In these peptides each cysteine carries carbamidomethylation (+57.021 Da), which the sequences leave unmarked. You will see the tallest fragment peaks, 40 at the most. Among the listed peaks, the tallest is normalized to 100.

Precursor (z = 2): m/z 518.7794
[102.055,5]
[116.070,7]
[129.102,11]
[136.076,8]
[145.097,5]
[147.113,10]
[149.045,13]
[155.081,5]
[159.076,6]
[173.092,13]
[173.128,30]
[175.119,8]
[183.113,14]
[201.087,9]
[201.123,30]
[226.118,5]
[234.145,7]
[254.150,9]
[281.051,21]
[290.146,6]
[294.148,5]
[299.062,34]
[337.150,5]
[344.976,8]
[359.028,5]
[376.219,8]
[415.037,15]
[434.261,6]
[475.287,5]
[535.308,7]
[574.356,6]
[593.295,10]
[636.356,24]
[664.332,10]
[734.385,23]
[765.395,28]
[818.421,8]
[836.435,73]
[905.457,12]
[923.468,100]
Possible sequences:
* ISAETTSISK - secure
Modified residues: none; Error: -0.5 ppm; Explained intensity: 65%; Bonds covered: 8 of 9
Peak labels: immonium E (102.055), y1-H2O (129.102), y1 (147.113), int(SA) (159.076), int(AE-CO) (173.092), a2 (173.128), b2-H2O (183.113), int(AE) (201.087), b2 (201.123), y2 (234.145), b3-H2O (254.150), y4 (434.261), y5 (535.308), y6 (636.356), y7 (765.395), y8-H2O (818.421), y8 (836.435), y9-H2O (905.457), y9 (923.468)

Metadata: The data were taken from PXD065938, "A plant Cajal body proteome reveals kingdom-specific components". Biological source: Nicotiana benthamiana. Formaldehyde-fixed leaves; FANS then FAPS of CoilinA-GFP particles, ultracentrifugation; or TurboID biotin labelling with streptavidin enrichment. SDS-PAGE in-gel digestion, C18 StageTips; nanoLC-MS/MS on Exploris 480 (top20 HCD) or Q Exactive HF (top7). Experimental condition: material: leaf nuclear fractions and isolated Cajal bodies; extract: fluorescence-activated sorted nuclei and particles, crosslink reversed; method: label-free, Orbitrap Exploris 480, top20 HCD; pooled peak list. Proteolytic enzyme: trypsin. Processing: isotope clusters collapsed and converted to charge 1; other peaks left as measured.